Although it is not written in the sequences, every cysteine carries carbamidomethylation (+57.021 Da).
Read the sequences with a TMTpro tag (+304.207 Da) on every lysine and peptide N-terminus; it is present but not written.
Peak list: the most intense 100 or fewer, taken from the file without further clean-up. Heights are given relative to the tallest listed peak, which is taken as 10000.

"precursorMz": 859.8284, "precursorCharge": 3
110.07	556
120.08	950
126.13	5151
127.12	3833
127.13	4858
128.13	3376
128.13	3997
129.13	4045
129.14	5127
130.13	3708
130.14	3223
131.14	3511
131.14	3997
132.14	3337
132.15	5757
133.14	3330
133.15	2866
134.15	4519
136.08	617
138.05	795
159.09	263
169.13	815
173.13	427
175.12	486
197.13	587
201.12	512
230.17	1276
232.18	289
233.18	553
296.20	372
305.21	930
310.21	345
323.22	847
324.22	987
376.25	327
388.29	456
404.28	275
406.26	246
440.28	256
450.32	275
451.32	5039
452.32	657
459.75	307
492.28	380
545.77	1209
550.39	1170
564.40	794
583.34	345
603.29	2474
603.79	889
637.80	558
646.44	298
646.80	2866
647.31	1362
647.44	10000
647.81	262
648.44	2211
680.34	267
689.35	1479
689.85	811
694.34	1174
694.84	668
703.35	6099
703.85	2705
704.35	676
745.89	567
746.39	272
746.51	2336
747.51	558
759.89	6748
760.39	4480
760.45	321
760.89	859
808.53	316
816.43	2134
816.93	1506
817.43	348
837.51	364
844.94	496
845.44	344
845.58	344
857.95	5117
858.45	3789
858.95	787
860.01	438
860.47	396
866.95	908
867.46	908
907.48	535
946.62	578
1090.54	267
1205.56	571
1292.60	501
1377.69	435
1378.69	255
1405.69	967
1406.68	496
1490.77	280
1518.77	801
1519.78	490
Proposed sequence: RAEQEGDDSLLITVVPVK
P(correct): 98%
Also possible: nothing close
Monoisotopic mass: 2576.4671 Da
Error: -1.4 ppm
Neutral mass: 2576.463 Da
Order not fixed by the main ion series: R1-E5, G6-D7
Interpreted peaks: reporter ion (126.13); reporter ion (127.12); reporter ion (127.13); reporter ion (128.13); reporter ion (128.13); reporter ion (129.13); reporter ion (129.14); reporter ion (130.13); reporter ion (130.14); reporter ion (131.14); reporter ion (131.14); reporter ion (132.14); reporter ion (132.15); reporter ion (133.14); reporter ion (133.15); reporter ion (134.15); internal-VP-28 (169.13); internal-SL-28 (173.13); internal-VP (197.13); internal-SL (201.12); internal-VVP (296.20); tag ion (305.21); y3(2+) (324.22); y1 (451.32); y1 iso1 (452.32); b5(2+) (459.75); b7(2+) (545.77); y2 (550.39); b8(2+) (603.29); b8(2+) iso1 (603.79); b9-18(2+) (637.80); b9(2+) (646.80); b9(2+) iso1 (647.31); y3 (647.44); b9(2+) iso2 (647.81); y3 iso1 (648.44); b10-18(2+) (694.34); b10-18(2+) iso1 (694.84); b10(2+) (703.35); b10(2+) iso1 (703.85); b10(2+) iso2 (704.35); y4 (746.51); y4 iso1 (747.51); b11(2+) (759.89); b11(2+) iso1 (760.39); b11(2+) iso2 (760.89); b12(2+) (816.43); b12(2+) iso1 (816.93); b12(2+) iso2 (817.43); y5 (845.58); b13-18(2+) (857.95); b13-18(2+) iso1 (858.45); b13-18(2+) iso2 (858.95); b13(2+) (866.95); b13(2+) iso1 (867.46); b14-18(2+) (907.48); y6 (946.62); b7 (1090.54); b8 (1205.56); b9 (1292.60); a10 (1377.69); a10 iso1 (1378.69); b10 (1405.69); b10 iso1 (1406.68); a11 (1490.77); b11 (1518.77); b11 iso1 (1519.78)

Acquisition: Sampled organism(s): Homo sapiens. Digestion enzyme: trypsin. Instrument and fragmentation method: Orbitrap Exploris 480, HCD.